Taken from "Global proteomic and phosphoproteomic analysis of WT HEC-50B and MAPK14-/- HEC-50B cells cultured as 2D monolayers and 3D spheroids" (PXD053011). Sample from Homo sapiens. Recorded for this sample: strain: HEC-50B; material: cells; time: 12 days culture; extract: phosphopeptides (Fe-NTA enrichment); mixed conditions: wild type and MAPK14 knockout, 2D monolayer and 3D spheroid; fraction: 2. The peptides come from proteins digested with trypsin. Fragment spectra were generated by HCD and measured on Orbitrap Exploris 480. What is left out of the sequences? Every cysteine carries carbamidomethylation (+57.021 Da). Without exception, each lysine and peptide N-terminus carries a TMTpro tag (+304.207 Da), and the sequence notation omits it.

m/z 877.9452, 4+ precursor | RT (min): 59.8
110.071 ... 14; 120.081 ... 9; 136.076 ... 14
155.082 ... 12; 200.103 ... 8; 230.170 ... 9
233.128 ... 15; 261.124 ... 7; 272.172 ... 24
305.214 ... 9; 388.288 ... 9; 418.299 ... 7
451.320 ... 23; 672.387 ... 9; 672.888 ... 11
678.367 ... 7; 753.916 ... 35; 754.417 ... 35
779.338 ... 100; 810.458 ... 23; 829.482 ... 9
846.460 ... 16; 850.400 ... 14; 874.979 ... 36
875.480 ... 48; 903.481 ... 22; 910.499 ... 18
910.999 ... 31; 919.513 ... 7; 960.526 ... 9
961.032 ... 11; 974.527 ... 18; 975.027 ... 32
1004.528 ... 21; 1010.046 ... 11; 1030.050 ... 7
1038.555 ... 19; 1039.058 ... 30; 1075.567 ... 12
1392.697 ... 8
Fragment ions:
- 272.172: y2 +PR
- 418.299: b1 +L
- 672.387: b10++
- 753.916: b11++ +Y
- 810.458: b12++ +L
- 874.979: b13++ +E
- 910.499: b14++ +A
- 974.527: b15++ +Q
- 1010.046: b16++ +A
- 1038.555: b17++ +G
- 678.367: y6-H3PO4
- 846.460: y8-H3PO4
- 903.481: y9-H3PO4
- 1004.528: y10-H3PO4
- 1075.567: y11-H3PO4
- 1392.697: y14-H3PO4
- 1030.050: b17-NH3++
- 155.082: GP internal
- 200.103: AQ internal
- 233.128: PY-CO internal
- 261.124: PY internal
- 110.071: H immonium
- 136.076: Y immonium
- 305.214: tag ion
- 672.888: b10++ isotope
- 754.417: b11++ isotope
- 875.480: b13++ isotope
- 910.999: b14++ isotope
- 975.027: b15++ isotope
- 1039.058: b17++ isotope
Rank 1: LSLQERPAGSYLEAQAGPYATGPASHIS(+79.97)PR
Probability: 0.85
Not ruled out: LSLQERPAGSYLEAQAGPYATGPAS(+79.97)HISPR - 0.10
Molecular formula: C145[13C]7H240N41[15N]2O50P
Theoretical neutral mass: 3507.7472 Da
Precursor error: +1.3 ppm
Intensity explained: 74%
Protein: Calcium/calmodulin-dependent protein kinase kinase 1 (CAMKK1, Q8N5S9)
Measured neutral mass: 3507.752 Da
Order taken from the database: S2-S10, P18-S28, P29-R30